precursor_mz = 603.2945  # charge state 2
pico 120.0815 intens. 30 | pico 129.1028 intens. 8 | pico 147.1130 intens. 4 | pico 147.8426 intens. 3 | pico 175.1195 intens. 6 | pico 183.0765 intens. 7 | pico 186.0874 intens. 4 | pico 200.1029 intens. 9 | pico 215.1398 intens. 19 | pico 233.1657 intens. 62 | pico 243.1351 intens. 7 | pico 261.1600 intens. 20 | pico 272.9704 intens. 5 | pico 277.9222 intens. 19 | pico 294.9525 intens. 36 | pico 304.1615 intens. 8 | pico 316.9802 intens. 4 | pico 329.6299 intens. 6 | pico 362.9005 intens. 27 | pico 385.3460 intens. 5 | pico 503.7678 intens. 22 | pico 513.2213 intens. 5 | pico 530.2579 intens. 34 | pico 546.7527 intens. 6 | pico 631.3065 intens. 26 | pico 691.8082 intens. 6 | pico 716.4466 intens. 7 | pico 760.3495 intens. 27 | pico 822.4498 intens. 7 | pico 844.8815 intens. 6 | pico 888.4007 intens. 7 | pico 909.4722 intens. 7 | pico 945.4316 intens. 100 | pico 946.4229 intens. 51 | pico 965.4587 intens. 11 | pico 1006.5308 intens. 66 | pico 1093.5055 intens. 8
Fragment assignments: 945.43: y8, 233.17: a2, 530.26: y4, 120.08: F immonium, 760.35: y6, 631.31: y5, 261.16: b2, 304.16: y2, 888.40: y7, 175.12: y1, 546.75: y9^2, 186.09: int(GQ)
Candidate: LFGQETPEQ(deam)R (prob. 99%)
Mods: deamidation on Q9
Monoisotopic mass: 1204.5724 Da
Explained intensity: 48%
Cleavages seen: 8 of 9
Source protein: Sorting nexin-4 (SNX4, O95219)
Position in protein: 362-371
Taxon: Homo sapiens
Neutral mass: 1204.574 Da

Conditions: The analysed material came from Homo sapiens. The peptides come from proteins digested with trypsin. Which fragmentation method? HCD.